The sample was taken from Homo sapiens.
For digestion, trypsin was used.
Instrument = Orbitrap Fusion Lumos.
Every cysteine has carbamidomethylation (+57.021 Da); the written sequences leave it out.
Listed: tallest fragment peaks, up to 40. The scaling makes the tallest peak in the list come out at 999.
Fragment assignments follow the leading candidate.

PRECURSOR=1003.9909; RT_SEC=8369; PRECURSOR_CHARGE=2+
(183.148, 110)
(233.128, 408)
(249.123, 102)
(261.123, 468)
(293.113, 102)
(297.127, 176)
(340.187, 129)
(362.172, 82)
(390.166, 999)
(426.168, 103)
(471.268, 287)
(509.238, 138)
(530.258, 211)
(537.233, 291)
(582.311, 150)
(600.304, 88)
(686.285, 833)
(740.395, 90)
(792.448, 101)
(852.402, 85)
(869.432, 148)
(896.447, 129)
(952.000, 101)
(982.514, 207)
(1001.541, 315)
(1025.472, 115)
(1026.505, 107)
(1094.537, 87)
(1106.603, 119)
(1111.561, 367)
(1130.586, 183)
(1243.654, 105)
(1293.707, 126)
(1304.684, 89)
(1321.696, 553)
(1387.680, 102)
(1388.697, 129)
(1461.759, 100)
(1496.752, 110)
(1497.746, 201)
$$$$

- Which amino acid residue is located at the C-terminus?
  Methionine, i.e. M.

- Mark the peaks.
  {"297.127": "y2", "426.168": "y3", "686.285": "y5", "1025.472": "y8", "896.447": "y15++", "530.258": "b5", "869.432": "b8", "982.514": "b9", "1111.561": "b10", "1321.696": "b12", "852.402": "b8-NH3", "1094.537": "b10-NH3", "1293.707": "a12", "340.187": "int PEL", "390.166": "int PYE", "537.233": "int PYEF", "582.311": "int PELLE", "600.304": "int PIPYE"}

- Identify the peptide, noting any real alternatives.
  TNGKEPELLEPIPYEFM (98%)

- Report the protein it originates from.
  Large ribosomal subunit protein eL21 (RPL21, P46778), residues 143 to 159.

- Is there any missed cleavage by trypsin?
  The count is 1, after K4.

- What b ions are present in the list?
  b5, b8, b9, b10 and b12.

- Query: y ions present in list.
  y2, y3, y5, y8 and y15.